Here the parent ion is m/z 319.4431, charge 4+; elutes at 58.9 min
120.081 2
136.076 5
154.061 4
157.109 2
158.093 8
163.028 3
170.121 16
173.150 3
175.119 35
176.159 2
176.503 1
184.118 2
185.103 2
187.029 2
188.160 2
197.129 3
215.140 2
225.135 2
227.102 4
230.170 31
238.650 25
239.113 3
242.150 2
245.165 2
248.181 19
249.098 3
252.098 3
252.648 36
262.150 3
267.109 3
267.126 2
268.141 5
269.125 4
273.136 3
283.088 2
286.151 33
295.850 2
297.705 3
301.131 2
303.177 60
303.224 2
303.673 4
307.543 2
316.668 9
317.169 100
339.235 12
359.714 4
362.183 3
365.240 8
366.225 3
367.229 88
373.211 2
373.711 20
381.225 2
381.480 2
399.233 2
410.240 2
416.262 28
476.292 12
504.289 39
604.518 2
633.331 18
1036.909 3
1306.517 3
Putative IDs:
1) (+229.16)-HHELILQR - near certain, 99%
Modified residues: a TMT 6/10/11-plex tag on the N-terminus
Formula: C54[13C]4H96N17[15N]O14
Monoisotopic mass: 1273.7458 Da
Precursor error: -2.0 ppm
Bond coverage: 7 of 7
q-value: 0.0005
Protein: Telomerase protein component 1 (TEP1, Q99973)
Residues: 542-549
Organism: Homo sapiens
Identified fragments: 157.109 -> y1-H2O | 158.093 -> y1-NH3 | 175.119 -> y1 | 184.118 -> b1^2+ | 230.170 -> cleaved tag | 239.113 -> HE-CO internal | 242.150 -> LQ internal | 249.098 -> HE-H2O internal | 252.648 -> b2^2+ | 267.109 -> HE internal | 286.151 -> y2-NH3 | 303.177 -> y2 | 317.169 -> b3^2+ | 339.235 -> a1 | 367.229 -> b1 | 373.711 -> b4^2+ | 399.233 -> y3-NH3 | 416.262 -> y3 | 476.292 -> a2 | 504.289 -> b2 | 633.331 -> b3

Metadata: Taxon: Homo sapiens. The sample: material: lung tissue; clinical group: never-smoker lung adenocarcinoma without EGFR or ALK alteration; extract: tryptic peptides, high-pH reversed-phase fraction, global proteome; fraction: 12. Peptides were generated by digestion with trypsin. The peptide ions were fragmented by HCD; the mass spectrometer was Q Exactive.